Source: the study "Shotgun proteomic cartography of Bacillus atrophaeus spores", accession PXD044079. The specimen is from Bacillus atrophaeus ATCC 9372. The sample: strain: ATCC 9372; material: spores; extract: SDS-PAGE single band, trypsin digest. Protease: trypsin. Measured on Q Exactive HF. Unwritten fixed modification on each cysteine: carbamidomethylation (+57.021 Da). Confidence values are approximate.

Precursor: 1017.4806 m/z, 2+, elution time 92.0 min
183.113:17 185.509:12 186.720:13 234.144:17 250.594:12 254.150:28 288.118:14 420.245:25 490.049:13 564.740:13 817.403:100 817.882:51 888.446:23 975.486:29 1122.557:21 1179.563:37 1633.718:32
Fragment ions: 234.14 y2; 420.25 y4; 888.45 y8; 975.49 y9; 1122.56 y10; 1179.56 y11; 183.11 b2-H2O; 254.15 b3-H2O; 288.12 internal SAE
Shortlist:
  LSAEPDQNGFSAPNWSVSK, 0.90
PTMs: none | Calculated mass: 2032.9490 Da | Precursor error: -1.2 ppm | Share of listed intensity explained: 46% | Species: Bacillus atrophaeus | Measured neutral mass: 2032.947 Da | Residues whose order the peaks leave open: L1-N8, A12-W15, S16-V17, S18-K19